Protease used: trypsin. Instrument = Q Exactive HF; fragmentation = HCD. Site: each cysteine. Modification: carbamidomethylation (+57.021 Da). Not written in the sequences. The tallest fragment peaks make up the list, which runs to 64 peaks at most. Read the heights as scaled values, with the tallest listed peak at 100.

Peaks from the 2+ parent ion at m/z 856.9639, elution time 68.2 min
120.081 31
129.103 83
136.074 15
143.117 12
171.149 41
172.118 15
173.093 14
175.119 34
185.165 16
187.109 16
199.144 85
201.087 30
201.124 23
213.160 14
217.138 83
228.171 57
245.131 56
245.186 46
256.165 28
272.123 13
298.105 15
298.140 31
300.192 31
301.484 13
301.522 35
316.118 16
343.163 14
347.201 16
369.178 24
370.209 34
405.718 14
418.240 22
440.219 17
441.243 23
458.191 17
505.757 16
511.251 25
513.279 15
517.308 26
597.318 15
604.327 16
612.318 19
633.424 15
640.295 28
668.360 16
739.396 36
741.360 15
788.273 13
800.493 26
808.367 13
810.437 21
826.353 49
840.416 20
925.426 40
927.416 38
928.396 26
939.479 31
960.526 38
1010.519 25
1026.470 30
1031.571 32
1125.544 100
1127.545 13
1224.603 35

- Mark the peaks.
  245.19 is y2 | 199.14 is b2 | 300.19 is b3 | 668.36 is b7 | 739.40 is b8 | 810.44 is b9 | 939.48 is b10 | 1010.52 is b11 | 1125.54 is b12 | 1224.60 is b13 | 171.15 is a2 | 272.12 is internal AEA | 298.14 is internal PAE | 343.16 is internal AEAA | 369.18 is internal PAEA | 511.25 is internal PAEAAA

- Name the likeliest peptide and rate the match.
  VVTPAEAAAEADVIMIL 0.99

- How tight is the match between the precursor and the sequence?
  Expected m/z 856.9606; deviation +3.9 ppm.

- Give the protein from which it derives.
  Ketol-acid reductoisomerase (NADP(+)) (ilvC, A0ABY6IF96), residues 81 to 97.

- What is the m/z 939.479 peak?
  Identity of m/z 939.479: b10 - the first 10 residues (VVTPAEAAAE), charge 1+.

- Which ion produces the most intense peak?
  m/z 1125.544 is due to b12, that is, the first 12 residues (VVTPAEAAAEAD), charge 1+.